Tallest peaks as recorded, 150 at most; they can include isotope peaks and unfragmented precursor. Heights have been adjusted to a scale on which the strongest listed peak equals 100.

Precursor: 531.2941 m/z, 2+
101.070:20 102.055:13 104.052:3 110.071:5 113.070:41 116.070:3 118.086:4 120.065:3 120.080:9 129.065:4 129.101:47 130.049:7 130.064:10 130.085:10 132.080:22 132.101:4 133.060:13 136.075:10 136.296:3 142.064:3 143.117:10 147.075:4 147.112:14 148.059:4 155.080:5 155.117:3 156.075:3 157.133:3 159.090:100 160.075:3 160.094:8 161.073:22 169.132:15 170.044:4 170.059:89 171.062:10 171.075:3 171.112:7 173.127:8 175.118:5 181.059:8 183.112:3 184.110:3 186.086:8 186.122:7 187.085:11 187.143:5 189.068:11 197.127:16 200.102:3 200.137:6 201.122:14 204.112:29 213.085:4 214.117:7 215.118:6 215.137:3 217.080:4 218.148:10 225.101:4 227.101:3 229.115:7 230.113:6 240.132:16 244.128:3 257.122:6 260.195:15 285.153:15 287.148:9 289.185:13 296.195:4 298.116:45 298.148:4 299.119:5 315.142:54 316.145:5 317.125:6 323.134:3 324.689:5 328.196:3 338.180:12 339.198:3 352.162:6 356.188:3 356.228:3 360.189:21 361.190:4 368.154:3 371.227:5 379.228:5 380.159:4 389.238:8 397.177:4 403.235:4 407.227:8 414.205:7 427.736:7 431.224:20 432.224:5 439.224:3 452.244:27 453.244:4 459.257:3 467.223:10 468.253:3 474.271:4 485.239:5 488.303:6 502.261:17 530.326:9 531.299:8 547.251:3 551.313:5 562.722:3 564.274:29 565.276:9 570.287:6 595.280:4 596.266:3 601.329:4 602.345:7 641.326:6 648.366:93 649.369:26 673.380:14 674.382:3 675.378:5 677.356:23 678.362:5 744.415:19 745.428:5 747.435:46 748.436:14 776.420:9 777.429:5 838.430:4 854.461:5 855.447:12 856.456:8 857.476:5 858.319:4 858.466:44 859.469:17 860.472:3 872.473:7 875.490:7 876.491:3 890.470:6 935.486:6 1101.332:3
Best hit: WQVPVYAAK
Match probability: 0.99
Chemical formula: C52H76N12O12 | Calculated monoisotopic mass: 1060.5706 Da | Explained intensity: 45% | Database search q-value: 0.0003 | Protein: MBL fold metallo-hydrolase (GXM18_06385, A0ABX6J4W5) | Residues: 75-83 | Organism: Blautia producta | Observed mass: 1060.574 Da | Stretches of unproven order: none
Peak identities: Imm-Q = 101.070, y1-H2O = 129.101, y1-NH3 = 130.085, Imm-Y = 136.075, y1 = 147.112, Imm-W = 159.090, Imm-W 13C = 160.094, y2-H2O = 200.137, y2-NH3 = 201.122, y2 = 218.148, a2 = 287.148, y3 = 289.185, internal VPV = 296.195, b2-NH3 = 298.116, b2-NH3 13C = 299.119, b2 = 315.142, b2 13C = 316.145, y6++ = 324.689, internal PVY = 360.189, internal PVY 13C = 361.190, internal PVYA = 431.224, internal PVYA 13C = 432.224, y4 = 452.244, y4 13C = 453.244, internal VPVY = 459.257, internal PVYAA = 502.261, y5 = 551.313, y6 = 648.366, y6 13C = 649.369, y7 = 747.435, y7 13C = 748.436, y8-NH3 = 858.466, y8-NH3 13C = 859.469, y8-NH3 13C2 = 860.472, y8 = 875.490, y8 13C = 876.491
Likely interfering peptide: GMQAANVEKL, 2+, precursor 530.78. Ions: y1 = 132.101, b2 = 189.068, y2 = 260.195, b3 = 317.125, y3 = 389.238, y4 = 488.303, y5 = 602.345, y6 = 673.380, y7 = 744.415, y8 = 872.473

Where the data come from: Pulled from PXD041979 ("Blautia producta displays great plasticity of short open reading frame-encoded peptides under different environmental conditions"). Biological source: Blautia producta ATCC 27340 = DSM 2950. Sample conditions: strain: DSM 2950; genome: CP039126; material: cells; time: exponential phase; medium: YCFA; extract: low-molecular-weight fraction, basic depletion (ACN/TEAB). Peptides were generated by digestion with trypsin. The fragmentation method was HCD.